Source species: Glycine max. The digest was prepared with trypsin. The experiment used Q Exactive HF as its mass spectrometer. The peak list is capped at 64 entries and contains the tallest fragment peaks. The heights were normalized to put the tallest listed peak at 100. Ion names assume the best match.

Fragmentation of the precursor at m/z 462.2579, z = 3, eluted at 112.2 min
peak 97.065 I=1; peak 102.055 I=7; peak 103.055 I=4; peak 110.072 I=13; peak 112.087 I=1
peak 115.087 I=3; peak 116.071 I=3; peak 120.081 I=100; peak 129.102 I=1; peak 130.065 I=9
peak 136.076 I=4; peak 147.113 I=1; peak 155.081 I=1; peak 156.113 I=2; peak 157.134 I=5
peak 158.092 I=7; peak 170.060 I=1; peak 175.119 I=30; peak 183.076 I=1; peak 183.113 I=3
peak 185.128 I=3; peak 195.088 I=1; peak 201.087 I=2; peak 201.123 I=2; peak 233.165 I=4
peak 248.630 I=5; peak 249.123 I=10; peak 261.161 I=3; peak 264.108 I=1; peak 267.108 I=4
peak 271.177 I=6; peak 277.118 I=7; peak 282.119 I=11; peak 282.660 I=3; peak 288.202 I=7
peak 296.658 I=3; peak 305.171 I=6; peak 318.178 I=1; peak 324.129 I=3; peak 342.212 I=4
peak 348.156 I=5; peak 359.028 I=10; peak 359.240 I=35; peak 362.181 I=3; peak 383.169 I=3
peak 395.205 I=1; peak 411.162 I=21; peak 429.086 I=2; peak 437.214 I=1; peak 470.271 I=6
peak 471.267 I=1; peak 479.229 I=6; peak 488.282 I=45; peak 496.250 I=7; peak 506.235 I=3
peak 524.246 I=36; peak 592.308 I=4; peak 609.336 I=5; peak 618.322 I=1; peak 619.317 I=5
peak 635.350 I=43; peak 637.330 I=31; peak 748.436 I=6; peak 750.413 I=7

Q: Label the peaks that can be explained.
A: y1 175.119 | y2 288.202 | y3 359.240 | y4 488.282 | y5 635.350 | y5++ 318.178 | y6 748.436 | b3 282.119 | b4 411.162 | b5 524.246 | b6 637.330 | b7 750.413 | y1-NH3 158.092 | y2-NH3 271.177 | y3-NH3 342.212 | y4-H2O 470.271 | y5-NH3 618.322 | b3-H2O 264.108 | b5-H2O 506.235 | b6-H2O 619.317 | a4 383.169 | a5 496.250 | a6 609.336 | int. AL-CO 157.134 | int. EA-H2O 183.076 | int. AL 185.128 | int. GH 195.088 | int. EA 201.087 | int. LF-CO 233.165 | int. FE-CO 249.123 | int. LF 261.161 | int. HE 267.108 | int. FE 277.118 | int. GHE 324.129 | int. FEA 348.156 | int. GHEL 437.214 | immonium E 102.055 | immonium H 110.072 | immonium R-NH3 112.087 | immonium F 120.081

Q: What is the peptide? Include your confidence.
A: SGHELLLFEALR, probability 99%